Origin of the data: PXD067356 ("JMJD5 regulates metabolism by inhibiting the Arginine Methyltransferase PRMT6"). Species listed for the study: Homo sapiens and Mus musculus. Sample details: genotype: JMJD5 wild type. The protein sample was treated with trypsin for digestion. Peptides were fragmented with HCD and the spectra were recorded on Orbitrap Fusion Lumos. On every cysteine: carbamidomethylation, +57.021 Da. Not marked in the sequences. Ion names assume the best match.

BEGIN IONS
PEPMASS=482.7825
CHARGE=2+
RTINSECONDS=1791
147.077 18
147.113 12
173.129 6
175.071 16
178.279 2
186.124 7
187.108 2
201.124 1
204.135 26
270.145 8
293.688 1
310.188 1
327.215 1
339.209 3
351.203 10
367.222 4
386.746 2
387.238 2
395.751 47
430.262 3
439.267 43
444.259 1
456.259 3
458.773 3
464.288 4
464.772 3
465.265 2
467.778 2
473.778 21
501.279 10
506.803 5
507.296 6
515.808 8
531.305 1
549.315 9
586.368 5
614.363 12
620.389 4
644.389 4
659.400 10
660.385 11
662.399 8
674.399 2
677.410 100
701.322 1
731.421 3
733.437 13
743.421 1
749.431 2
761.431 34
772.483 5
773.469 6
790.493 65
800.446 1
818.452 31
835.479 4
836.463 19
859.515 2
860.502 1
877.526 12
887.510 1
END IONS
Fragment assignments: 147.077 = a2; 147.113 = y1; 173.129 = internal-SI-CO; 175.071 = b2; 186.124 = y2-H2O; 187.108 = y2-NH3; 201.124 = internal-SI; 204.135 = y2; 270.145 = b3-H2O; 327.215 = internal-IGR; 339.209 = y6^2+; 351.203 = y3; 387.238 = y7-NH3^2+; 395.751 = y7^2+; 430.262 = y8-H2O^2+; 439.267 = y8^2+; 464.288 = y4; 473.778 = precursor-H2O^2+; 501.279 = b5; 586.368 = a6; 614.363 = b6; 620.389 = y5; 660.385 = y6-NH3; 677.410 = y6; 733.437 = a7; 743.421 = b7-H2O; 761.431 = b7; 773.469 = y7-NH3; 790.493 = y7; 800.446 = b8-H2O; 818.452 = b8; 859.515 = y8-H2O; 860.502 = y8-NH3; 877.526 = y8
Best candidate: SSIGRLFGK - 99%
Modified residues: none | Elemental formula: C43H73N13O12 | Calculated monoisotopic mass: 963.5502 Da | Mass error: +0.3 ppm | Backbone bonds with an ion: 8 of 8 | Residues the ladder does not order: none